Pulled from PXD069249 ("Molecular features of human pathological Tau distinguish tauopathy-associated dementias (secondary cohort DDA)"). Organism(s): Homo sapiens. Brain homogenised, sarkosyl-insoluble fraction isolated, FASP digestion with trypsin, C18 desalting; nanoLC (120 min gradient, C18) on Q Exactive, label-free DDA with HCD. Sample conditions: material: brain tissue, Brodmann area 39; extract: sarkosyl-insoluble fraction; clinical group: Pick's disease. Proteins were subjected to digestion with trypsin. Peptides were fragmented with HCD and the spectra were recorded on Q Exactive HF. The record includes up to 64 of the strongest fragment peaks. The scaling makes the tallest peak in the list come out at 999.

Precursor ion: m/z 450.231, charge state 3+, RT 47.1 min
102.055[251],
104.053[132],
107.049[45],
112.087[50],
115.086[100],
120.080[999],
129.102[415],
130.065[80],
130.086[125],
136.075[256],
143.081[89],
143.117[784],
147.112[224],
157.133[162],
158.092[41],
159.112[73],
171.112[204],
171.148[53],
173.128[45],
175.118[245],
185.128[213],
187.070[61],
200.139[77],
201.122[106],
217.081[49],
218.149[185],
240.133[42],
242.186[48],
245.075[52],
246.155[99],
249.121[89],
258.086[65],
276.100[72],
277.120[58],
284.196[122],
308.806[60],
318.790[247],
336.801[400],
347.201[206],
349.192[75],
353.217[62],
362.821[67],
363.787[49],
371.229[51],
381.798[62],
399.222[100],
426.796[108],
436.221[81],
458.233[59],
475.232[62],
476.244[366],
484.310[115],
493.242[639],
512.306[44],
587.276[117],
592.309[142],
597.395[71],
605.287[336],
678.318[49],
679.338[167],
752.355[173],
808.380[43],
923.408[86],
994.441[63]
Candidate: GILAADESVGSMAK
Estimated confidence: very high
PTMs: none
Chemical formula: C56H97N15O21S
Matched intensity: 41%
Backbone bonds with an ion: 12 of 13
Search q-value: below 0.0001
Neutral mass: 1347.671 Da
Peak annotations:
102.055[251] "Imm-E",
104.053[132] "Imm-M",
107.049[45] "none",
112.087[50] "none",
115.086[100] "none",
120.080[999] "none",
129.102[415] "y1-H2O",
130.065[80] "none",
130.086[125] "y1-NH3",
136.075[256] "none",
143.081[89] "none",
143.117[784] "a2",
147.112[224] "y1",
157.133[162] "none",
158.092[41] "none",
159.112[73] "none",
171.112[204] "b2",
171.148[53] "none",
173.128[45] "none",
175.118[245] "none",
185.128[213] "none",
187.070[61] "none",
200.139[77] "y2-H2O",
201.122[106] "y2-NH3",
217.081[49] "none",
218.149[185] "y2",
240.133[42] "none",
242.186[48] "none",
245.075[52] "none",
246.155[99] "none",
249.121[89] "none",
258.086[65] "none",
276.100[72] "GSM internal",
277.120[58] "none",
284.196[122] "b3",
308.806[60] "none",
318.790[247] "none",
336.801[400] "none",
347.201[206] "none",
349.192[75] "y3",
353.217[62] "none",
362.821[67] "none",
363.787[49] "none",
371.229[51] "none",
381.798[62] "none",
399.222[100] "none",
426.796[108] "none",
436.221[81] "y4",
458.233[59] "none",
475.232[62] "y5-H2O",
476.244[366] "none",
484.310[115] "none",
493.242[639] "y5",
512.306[44] "none",
587.276[117] "none",
592.309[142] "y6",
597.395[71] "none",
605.287[336] "none",
678.318[49] "none",
679.338[167] "y7",
752.355[173] "none",
808.380[43] "y8",
923.408[86] "y9",
994.441[63] "y10"
Further peaks fit a co-eluting peptide: LKELIFEETAR, charge 3, m/z 450.25; its peaks: y1 175.12, b2 242.19, y2 246.16, y3 347.20, b3 371.23, y4 476.24, b4 484.31, b5 597.40, y5 605.29, y6 752.36